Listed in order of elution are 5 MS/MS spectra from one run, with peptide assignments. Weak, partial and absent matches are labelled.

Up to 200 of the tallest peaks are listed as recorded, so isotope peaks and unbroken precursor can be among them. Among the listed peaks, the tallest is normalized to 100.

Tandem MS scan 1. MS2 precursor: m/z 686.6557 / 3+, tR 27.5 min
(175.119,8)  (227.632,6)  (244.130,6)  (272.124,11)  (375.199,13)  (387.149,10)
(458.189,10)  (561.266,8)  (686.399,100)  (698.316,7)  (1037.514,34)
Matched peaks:
175.119,y1 +R
375.199,y3 +AE
561.266,y5 +AD
698.316,y6 +H
1037.514,y9 +PNK
272.124,b3 +N[Deamidated]GV
387.149,b4 +D
458.189,b5 +A
244.130,a3
Best hit: N[Deamidated]GVDAIYTADPNKHADAER, 85%
Precursor mass error: +0.1 ppm; Cleavages seen: 8 of 18; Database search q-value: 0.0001

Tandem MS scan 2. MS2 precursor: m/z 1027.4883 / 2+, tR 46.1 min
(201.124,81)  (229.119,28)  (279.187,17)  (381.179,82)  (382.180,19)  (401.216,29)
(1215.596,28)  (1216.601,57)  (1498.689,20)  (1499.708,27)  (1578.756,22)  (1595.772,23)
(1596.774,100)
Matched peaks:
401.216,y3 +PER
1215.596,y11
1595.772,y15
229.119,b2 +DI
1578.756,y15-NH3
201.124,a2
381.179,internal PPAN[Deamidated]
382.180,internal PPAN[Deamidated] isotope
Best hit: DIETPPAN[Deamidated]GEQLQSTAPER, 80%; else DIETPPANGEQ[Deamidated]LQSTAPER, 5%
Too few site-determining ions to place the modification firmly.

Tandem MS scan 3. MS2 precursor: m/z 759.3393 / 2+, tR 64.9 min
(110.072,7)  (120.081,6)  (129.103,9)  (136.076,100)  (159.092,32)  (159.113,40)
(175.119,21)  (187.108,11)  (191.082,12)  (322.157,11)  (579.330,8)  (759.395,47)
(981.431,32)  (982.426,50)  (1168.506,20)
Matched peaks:
175.119,y1 +R
579.330,y4 +YQL
981.431,y8
187.108,b2 +SV
159.113,a2
136.076,Y immonium
159.092,W immonium
982.426,y8 isotope
Best hit: SVYWGDDDYQLR selected as M+1, 85%
Cleavages seen: 4 of 11; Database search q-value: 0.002

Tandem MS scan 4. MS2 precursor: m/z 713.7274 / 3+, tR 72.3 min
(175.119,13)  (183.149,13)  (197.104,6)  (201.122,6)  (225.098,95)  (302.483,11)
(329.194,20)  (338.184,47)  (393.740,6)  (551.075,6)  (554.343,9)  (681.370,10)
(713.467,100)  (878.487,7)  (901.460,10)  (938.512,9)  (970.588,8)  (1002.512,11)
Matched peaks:
175.119,y1 +R
329.194,y3 +PG
554.343,y5 +PK
901.460,y8 +AM[Oxidation]E
1002.512,y9 +T
225.098,b2 +SH
338.184,b3 +L
938.512,y9-CH4SO
197.104,a2
Best hit: SHLLTGLLTSITAM[Oxidation]EPKPGR selected as M+1, 90%
Cleavages seen: 7 of 19; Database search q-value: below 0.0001

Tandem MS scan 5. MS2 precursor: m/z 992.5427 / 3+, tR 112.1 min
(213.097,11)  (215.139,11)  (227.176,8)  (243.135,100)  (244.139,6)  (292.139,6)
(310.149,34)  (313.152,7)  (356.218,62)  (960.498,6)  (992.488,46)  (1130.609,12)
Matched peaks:
213.097,y2 +HG
310.149,y3 +P
243.135,b2 +IE
356.218,b3 +L
292.139,y3-H2O
215.139,a2
227.176,internal LL
313.152,internal PAGS
244.139,b2 isotope
Best hit: IELLPAGSPAAAFGAALVGASTTEKEIVPHG selected as M+1, 60%

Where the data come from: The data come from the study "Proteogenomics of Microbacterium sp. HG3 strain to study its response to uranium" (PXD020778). The sample was taken from Microbacterium sp. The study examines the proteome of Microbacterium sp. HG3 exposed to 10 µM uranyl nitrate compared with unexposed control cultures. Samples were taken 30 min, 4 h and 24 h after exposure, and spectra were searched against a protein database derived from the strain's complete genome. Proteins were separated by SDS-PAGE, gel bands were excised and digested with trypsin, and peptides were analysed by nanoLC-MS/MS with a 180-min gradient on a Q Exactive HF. Sample conditions: strain: HG3. The proteins were cleaved with trypsin. The data come from Q Exactive HF.